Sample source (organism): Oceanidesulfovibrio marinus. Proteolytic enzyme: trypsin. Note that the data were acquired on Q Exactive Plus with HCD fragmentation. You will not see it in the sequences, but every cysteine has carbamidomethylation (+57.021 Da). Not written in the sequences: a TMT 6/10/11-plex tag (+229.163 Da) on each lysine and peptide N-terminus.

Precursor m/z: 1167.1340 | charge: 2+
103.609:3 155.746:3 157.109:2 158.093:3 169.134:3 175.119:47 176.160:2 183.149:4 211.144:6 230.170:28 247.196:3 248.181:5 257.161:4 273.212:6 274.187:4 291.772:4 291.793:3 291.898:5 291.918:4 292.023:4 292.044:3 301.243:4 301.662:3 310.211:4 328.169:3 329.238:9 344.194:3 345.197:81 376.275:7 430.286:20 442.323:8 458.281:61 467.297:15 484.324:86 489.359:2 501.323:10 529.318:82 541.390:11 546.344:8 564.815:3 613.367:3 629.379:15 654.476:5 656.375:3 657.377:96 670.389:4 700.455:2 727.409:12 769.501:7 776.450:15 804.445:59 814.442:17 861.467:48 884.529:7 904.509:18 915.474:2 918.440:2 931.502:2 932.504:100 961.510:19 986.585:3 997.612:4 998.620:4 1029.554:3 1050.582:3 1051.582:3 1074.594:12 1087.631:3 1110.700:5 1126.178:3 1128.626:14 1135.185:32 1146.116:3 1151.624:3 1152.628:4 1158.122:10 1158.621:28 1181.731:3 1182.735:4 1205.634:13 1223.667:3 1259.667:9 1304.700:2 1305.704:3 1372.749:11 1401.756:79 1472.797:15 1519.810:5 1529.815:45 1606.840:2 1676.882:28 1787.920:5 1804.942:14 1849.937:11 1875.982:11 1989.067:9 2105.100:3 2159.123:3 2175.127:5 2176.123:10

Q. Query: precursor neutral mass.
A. First m/z − 1.00728, then × 2: 2332.253 Da.

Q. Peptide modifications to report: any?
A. No modifications to list.

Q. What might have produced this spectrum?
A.
- DLAQFGAPVMLFSGGEPLVR: 99%

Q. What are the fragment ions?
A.
y1 175.119
y2 274.187
y4 484.324
y5 613.367
y6 670.389
y7 727.409
y8 814.442
y9 961.510
y10 1074.594
y11 1205.634
y12 1304.700
y13 1401.756
y14 1472.797
y15 1529.815
y16 1676.882
y17 1804.942
y18 1875.982
y19 1989.067
b1 345.197
b2 458.281
b3 529.318
b4 657.377
b5 804.445
b6 861.467
b7 932.504
b8 1029.554
b9 1128.626
b10 1259.667
b11 1372.749
b12 1519.810
b13 1606.840
b16 1849.937
b19 2159.123
y1-H2O 157.109
y1-NH3 158.093
y2-NH3 257.161
y4-NH3 467.297
y17-NH3 1787.920
b7-NH3 915.474
a2 430.286
a3 501.323
a4 629.379
a5 776.450
a7 904.509
prec-H2O(2+) 1158.122
prec-NH3(2+) 1158.621
internal-PL-CO 183.149
internal-PL 211.144
internal-PLV 310.211
internal-PVM 328.169
intact tag 230.170
y12 isotope 1305.704

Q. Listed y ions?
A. y1, y2, y4, y5, y6, y7, y8, y9, y10, y11, y12, y13, y14, y15, y16, y17, y18 and y19.

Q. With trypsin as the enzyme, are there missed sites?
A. No missed sites.

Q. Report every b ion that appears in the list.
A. b1, b2, b3, b4, b5, b6, b7, b8, b9, b10, b11, b12, b13, b16 and b19.